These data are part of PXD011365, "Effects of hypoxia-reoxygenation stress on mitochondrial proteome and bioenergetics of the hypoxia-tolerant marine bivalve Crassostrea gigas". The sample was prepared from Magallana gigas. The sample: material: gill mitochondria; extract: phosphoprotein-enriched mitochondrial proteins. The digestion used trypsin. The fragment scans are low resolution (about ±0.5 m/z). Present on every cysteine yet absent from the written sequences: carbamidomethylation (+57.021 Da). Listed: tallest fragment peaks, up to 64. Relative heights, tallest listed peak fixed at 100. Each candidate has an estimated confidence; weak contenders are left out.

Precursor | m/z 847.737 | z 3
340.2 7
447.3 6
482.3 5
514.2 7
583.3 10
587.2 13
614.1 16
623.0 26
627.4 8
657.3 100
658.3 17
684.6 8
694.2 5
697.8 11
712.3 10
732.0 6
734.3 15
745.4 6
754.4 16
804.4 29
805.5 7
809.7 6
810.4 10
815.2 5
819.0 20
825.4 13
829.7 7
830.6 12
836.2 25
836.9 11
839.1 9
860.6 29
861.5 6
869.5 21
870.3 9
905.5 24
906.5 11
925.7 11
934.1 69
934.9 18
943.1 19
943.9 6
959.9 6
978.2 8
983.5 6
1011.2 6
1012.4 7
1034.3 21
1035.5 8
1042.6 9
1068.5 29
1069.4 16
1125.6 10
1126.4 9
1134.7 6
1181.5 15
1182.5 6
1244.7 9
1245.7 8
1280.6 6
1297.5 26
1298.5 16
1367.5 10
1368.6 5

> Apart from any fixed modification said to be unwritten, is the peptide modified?
None.

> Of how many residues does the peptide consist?
22 residues in total.

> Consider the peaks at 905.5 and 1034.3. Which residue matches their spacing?
That is a gap of 128.8, so it matches glutamate (E) (residue mass 129.0).

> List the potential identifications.
CILAEFDYNGNPLETFPIDQGK
ID confidence: 99%

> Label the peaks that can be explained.
y4 at 447.3, b5 at 587.2, y11 2+ at 623.0, y6 at 657.3, y6 isotope at 658.3, b12 2+ at 697.8, b6 at 734.3, b13-H2O 2+ at 745.4, b13 2+ at 754.4, y7 at 804.4, y7 isotope at 805.5, b14 2+ at 819.0, b15-H2O 2+ at 860.6, b15 2+ at 869.5, y8 at 905.5, y8 isotope at 906.5, b16-H2O 2+ at 934.1, b16 2+ at 943.1, y17 2+ at 978.2, b8 at 1012.4, y9 at 1034.3, y9 isotope at 1035.5, y18 2+ at 1042.6, y20-H2O 2+ at 1125.6, y20 2+ at 1134.7, y11 at 1244.7, y11 isotope at 1245.7, b11-NH3 at 1280.6, b11 at 1297.5, b11 isotope at 1298.5

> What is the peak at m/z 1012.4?
m/z 1012.4 = b8; the first 8 residues (CILAEFDY), charge 1+.

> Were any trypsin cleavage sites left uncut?
Zero.

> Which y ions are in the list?
y4, y6, y7, y8, y9, y11, y17, y18 and y20.